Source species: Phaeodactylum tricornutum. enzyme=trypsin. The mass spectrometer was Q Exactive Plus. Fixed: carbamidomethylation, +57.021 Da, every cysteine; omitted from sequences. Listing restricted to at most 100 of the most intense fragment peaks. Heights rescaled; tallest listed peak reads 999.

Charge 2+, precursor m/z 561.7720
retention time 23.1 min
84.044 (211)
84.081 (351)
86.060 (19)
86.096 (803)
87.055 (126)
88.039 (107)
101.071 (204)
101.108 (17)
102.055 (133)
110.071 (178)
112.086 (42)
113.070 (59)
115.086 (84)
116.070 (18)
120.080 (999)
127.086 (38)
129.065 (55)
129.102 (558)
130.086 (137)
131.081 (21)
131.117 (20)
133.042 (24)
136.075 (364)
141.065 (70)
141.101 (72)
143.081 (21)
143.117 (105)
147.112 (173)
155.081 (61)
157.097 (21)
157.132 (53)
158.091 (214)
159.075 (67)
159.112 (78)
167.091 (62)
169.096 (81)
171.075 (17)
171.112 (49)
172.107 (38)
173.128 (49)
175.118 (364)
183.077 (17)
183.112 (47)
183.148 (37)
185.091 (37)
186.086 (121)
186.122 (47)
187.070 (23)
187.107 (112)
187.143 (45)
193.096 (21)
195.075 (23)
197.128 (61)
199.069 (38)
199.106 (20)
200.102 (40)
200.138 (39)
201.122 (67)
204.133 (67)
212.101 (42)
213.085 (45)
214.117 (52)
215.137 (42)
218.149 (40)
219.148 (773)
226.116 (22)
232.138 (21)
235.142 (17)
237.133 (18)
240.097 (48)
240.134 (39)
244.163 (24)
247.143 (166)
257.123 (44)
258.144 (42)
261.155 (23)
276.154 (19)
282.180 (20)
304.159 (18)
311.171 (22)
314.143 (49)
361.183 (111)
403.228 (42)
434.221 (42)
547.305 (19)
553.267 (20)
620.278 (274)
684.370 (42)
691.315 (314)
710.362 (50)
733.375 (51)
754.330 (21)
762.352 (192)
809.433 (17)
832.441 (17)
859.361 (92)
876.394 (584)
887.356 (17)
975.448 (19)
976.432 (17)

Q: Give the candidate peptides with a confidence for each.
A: FVNAAGCVER
How sure: very high
Alternative assignments: none in contention

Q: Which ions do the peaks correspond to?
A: 120.080 imm F | 219.148 a2 | 876.394 y8 | 175.118 y1 | 691.315 y6 | 620.278 y5 | 158.091 y1-NH3 | 84.044 imm E-H2O | 762.352 y7 | 247.143 b2 | 102.055 imm E | 87.055 imm N | 361.183 b3 | 859.361 y8-NH3 | 257.123 NAA internal | 403.228 y3 | 112.086 imm R-NH3 | 200.102 AAG internal | 133.042 imm C(cam) | 304.159 y2
Apparently also in the isolation window: NAQVYIGTEK (2+, m/z 561.79): 147.112 y1 | 186.086 b2 | 276.154 y2 | 314.143 b3 | 434.221 y4 | 547.305 y5 | 809.433 y7